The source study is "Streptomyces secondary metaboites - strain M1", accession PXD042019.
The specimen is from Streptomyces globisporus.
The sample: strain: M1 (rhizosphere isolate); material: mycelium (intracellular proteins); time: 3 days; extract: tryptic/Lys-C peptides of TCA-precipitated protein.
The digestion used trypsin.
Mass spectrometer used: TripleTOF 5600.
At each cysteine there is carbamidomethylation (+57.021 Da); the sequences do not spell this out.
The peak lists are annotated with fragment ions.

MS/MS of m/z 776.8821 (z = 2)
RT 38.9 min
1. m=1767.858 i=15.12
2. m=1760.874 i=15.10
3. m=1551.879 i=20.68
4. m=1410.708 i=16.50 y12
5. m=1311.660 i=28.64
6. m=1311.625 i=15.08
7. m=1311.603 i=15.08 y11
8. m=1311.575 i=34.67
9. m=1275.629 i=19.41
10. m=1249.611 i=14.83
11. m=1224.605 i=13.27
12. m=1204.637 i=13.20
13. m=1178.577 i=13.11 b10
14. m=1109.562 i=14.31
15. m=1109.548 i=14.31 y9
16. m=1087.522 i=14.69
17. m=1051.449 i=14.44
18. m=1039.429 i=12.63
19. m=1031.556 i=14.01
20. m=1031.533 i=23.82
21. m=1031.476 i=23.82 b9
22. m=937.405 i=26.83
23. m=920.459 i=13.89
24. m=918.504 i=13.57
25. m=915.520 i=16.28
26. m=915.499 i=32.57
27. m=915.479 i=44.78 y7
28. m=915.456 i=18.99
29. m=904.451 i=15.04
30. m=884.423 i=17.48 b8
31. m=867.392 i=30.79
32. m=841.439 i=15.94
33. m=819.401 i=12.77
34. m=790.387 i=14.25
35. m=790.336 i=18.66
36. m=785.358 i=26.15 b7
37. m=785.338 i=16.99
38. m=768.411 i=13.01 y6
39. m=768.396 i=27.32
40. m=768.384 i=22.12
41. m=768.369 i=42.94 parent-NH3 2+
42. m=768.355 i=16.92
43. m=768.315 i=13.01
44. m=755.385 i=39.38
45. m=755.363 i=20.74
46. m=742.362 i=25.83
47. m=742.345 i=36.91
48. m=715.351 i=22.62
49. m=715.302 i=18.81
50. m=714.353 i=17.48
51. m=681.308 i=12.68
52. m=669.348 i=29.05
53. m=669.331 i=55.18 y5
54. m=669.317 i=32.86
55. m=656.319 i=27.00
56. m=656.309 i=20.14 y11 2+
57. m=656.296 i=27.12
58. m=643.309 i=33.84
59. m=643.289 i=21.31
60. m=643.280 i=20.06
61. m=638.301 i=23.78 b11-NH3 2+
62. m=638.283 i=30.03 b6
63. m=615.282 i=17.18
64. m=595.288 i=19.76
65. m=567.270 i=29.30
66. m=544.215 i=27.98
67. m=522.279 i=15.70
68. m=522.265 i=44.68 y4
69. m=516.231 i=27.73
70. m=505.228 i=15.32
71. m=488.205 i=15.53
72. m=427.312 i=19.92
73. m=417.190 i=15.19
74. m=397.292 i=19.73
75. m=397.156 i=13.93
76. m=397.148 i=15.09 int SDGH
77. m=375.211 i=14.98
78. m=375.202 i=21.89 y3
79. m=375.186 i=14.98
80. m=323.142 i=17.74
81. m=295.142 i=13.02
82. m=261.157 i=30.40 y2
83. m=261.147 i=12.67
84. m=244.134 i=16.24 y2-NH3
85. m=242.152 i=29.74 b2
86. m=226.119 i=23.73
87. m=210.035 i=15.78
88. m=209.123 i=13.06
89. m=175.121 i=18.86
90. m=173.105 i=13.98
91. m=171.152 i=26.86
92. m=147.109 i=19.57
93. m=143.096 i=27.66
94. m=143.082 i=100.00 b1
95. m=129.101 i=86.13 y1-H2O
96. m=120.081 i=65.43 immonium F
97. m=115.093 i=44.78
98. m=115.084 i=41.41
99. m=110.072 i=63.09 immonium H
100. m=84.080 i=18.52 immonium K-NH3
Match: (carb)-VVSDGHFVFFNNK, probability 90%
Elemental formula: C72H101N19O20; Monoisotopic mass: 1551.7470 Da; Precursor mass error: +1.7 ppm; Explained intensity: 35%; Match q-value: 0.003; Precursor neutral mass: 1551.750 Da